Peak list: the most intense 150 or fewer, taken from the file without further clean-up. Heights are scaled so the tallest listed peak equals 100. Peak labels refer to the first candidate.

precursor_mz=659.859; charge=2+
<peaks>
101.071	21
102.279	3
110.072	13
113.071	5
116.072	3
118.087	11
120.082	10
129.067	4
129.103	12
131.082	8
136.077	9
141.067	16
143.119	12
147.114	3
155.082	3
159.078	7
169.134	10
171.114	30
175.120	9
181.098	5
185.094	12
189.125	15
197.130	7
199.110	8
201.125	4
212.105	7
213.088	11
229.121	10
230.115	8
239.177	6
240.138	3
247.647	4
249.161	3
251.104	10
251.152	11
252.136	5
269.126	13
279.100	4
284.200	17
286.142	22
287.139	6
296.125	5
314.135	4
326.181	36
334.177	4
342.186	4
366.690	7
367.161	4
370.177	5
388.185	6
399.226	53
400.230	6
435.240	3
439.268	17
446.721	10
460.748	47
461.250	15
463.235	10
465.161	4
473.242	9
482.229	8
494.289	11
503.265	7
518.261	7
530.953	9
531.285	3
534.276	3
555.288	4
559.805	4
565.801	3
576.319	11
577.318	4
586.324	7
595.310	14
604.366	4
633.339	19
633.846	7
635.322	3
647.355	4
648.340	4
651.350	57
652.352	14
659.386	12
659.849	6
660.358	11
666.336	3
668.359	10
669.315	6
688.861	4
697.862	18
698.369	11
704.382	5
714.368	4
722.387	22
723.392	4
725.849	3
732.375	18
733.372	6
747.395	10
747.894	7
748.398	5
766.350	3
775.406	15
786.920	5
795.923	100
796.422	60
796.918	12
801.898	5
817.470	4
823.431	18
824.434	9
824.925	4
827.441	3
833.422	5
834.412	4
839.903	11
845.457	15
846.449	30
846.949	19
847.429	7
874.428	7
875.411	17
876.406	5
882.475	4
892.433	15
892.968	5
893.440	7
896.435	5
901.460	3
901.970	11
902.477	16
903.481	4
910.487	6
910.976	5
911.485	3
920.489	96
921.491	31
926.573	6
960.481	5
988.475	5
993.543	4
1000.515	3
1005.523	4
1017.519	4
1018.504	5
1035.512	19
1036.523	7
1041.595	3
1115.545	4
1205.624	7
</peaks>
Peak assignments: 110.072 immonium H; 143.119 a2; 171.114 b2; 181.098 internal PT-H2O; 185.094 internal DP-CO; 189.125 y2; 199.110 internal PT; 201.125 internal LD-CO; 213.088 internal DP; 229.121 internal LD; 251.152 internal IH; 284.200 b3; 286.142 internal GLD; 296.125 internal DPT-H2O; 314.135 internal DPT; 326.181 y3; 399.226 b4; 400.230 b4+i; 439.268 y4; 460.748 y9^2; 461.250 y9^2+i; 463.235 internal PDIH; 482.229 internal PTAPD; 518.261 y10^2; 565.801 b11^2; 576.319 internal PDIHL; 577.318 internal PDIHL+i; 595.310 internal PTAPDI; 633.339 y6-H2O; 651.350 y6; 652.352 y6+i; 668.359 b7; 704.382 y7-H2O; 722.387 y7; 723.392 y7+i; 823.431 y8; 824.434 y8+i; 902.477 y9-H2O; 903.481 y9-H2O+i; 920.489 y9; 921.491 y9+i; 1035.512 y10; 1036.523 y10+i; 1205.624 y12
Sequences that fit:
1. LGLDPTAPDIHLG	99%
Molecular formula: C59H95N15O19; Calculated monoisotopic mass: 1317.6929 Da; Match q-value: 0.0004; Observed mass: 1317.703 Da

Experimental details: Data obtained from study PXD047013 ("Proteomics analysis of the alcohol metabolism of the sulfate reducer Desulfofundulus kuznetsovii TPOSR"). The material is from Desulfofundulus sp. TPOSR. Conditions of this sample: strain: TPOSR (DSM 110707); genome: GCF_011393055.1; material: cells; time: mid-exponential phase. Cleavage enzyme: trypsin. The spectra come from Orbitrap Exploris 480, and fragmentation was by HCD.